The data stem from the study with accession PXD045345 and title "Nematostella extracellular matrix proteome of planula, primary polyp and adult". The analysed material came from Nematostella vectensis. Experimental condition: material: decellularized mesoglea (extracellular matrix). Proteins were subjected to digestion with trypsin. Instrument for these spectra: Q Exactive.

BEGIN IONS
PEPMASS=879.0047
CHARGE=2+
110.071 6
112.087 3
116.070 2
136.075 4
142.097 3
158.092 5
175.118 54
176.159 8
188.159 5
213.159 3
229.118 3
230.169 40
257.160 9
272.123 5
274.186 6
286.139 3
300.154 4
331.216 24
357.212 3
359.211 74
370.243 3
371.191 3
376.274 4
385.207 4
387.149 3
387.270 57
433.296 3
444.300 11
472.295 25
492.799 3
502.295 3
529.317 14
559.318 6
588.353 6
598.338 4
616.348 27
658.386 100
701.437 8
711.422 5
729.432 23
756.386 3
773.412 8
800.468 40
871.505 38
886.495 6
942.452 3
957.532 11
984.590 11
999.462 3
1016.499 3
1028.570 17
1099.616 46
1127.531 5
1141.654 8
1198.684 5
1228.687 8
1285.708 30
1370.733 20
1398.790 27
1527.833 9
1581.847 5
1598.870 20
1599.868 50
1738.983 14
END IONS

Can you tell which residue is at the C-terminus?
Arginine (R)

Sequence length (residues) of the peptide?
The peptide is 15 residues long.

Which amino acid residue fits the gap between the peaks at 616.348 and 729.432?
The gap comes to 113.084. The residue that fits is leucine or isoleucine (L/I), residue mass 113.084.

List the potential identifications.
(+229.16)-EIGSLAALDVGDIVR (99%)

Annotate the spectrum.
y6+ 658.386
b1+ 359.211
y3+ 387.270
y1+ 175.118
b9+ 1099.616
b6+ 800.468
cleaved tag 230.169
b7+ 871.505
y13+ 1285.708
y14+ 1398.790
b4+ 616.348
b2+ 472.295
a1+ 331.216
b5+ 729.432
b12+ 1370.733
y10+ 1028.570
b3+ 529.317
b8+ 984.590
y9+ 957.532
a2+ 444.300
y2-NH3+ 257.160
y7+ 773.412
y12+ 1228.687
y11+ 1141.654
a5+ 701.437
y8+ 886.495
y5+ 559.318
y2+ 274.186
a4+ 588.353
b10+ 1198.684
internal DVG 272.123
b5-H2O+ 711.422
y1-NH3+ 158.092
internal LDVG 385.207
internal ALD 300.154
b4-H2O+ 598.338
internal GDI 286.139
R-NH3 immonium 112.087
y4+ 502.295
internal LD 229.118
y3-NH3+ 370.243
internal IV 213.159
internal DVGD 387.149
y7-NH3+ 756.386
internal AALD 371.191

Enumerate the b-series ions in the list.
b1, b2, b3, b4, b5, b6, b7, b8, b9, b10 and b12.

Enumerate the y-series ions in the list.
y1, y2, y3, y4, y5, y6, y7, y8, y9, y10, y11, y12, y13 and y14.